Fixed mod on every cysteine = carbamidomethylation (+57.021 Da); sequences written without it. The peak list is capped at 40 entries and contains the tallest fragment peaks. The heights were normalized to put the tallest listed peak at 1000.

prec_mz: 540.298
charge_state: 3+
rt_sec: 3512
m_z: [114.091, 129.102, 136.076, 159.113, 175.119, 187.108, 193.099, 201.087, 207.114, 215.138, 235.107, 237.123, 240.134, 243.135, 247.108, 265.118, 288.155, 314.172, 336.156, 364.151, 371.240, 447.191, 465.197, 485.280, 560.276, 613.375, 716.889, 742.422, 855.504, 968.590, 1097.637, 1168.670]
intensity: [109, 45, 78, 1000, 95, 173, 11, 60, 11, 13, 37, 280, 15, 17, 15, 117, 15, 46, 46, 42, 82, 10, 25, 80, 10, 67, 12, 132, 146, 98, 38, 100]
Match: SVTYAELLEKNPVR [99%]
Modified residues: none | Formula: C72H119N19O23 | Share of listed intensity explained: 93% | Protein: 50S ribosomal protein L13 (rplM, A0ACD4B998) | Location: 87-100 | Observed mass: 1617.872 Da
Annotation: 159.11 a2, 237.12 int. TY-CO, 187.11 b2, 855.50 y7, 742.42 y6, 265.12 int. TY, 1168.67 y10, 968.59 y8, 175.12 y1, 371.24 y3, 485.28 y4, 136.08 imm(Y), 613.38 y5, 201.09 int. AE, 314.17 int. AEL, 336.16 int. TYA, 364.15 int. YAE, 1097.64 y9, 235.11 int. YA, 465.20 int. TYAE, 243.14 int. EL, 247.11 int. TY-H2O, 288.16 b3, 215.14 int. EL-CO, 716.89 y12 2+, 207.11 int. YA-CO

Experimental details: Origin (species): Microbacterium sp. The study examines the proteome of Microbacterium sp. HG3 exposed to 10 µM uranyl nitrate compared with unexposed control cultures. Samples were taken 30 min, 4 h and 24 h after exposure, and spectra were searched against a protein database derived from the strain's complete genome. The sample: strain: HG3. The enzyme used for digestion was trypsin. What were the spectra measured on? Q Exactive HF.